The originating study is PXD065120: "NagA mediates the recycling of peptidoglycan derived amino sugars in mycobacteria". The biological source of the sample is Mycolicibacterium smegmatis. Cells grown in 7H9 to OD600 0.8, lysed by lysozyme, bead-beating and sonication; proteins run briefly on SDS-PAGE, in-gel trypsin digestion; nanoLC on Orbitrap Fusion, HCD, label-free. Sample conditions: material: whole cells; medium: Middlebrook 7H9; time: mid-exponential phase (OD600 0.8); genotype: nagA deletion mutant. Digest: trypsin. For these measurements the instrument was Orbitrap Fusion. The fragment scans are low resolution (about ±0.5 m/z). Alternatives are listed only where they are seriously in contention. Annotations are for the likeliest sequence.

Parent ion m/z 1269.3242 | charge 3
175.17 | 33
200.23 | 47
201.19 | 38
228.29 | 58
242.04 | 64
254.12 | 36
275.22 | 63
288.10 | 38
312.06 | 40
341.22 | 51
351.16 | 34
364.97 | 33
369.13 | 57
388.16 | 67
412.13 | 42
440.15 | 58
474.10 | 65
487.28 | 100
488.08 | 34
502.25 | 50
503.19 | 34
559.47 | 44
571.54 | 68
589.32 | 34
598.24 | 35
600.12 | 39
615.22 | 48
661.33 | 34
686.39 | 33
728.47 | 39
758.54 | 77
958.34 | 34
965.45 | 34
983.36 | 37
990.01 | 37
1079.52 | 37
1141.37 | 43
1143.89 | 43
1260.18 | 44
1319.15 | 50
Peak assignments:
487.28,y5
242.04,b3
728.47,y8
1079.52,y33+++
488.08,y5 iso1
364.97,y8++
Proposed peptide: AVALSEIPDPVFSAGMVGHGAAVDPPHEVVQAVAPVSGK
Confidence: 0.60
Neutral mass: 3804.951 Da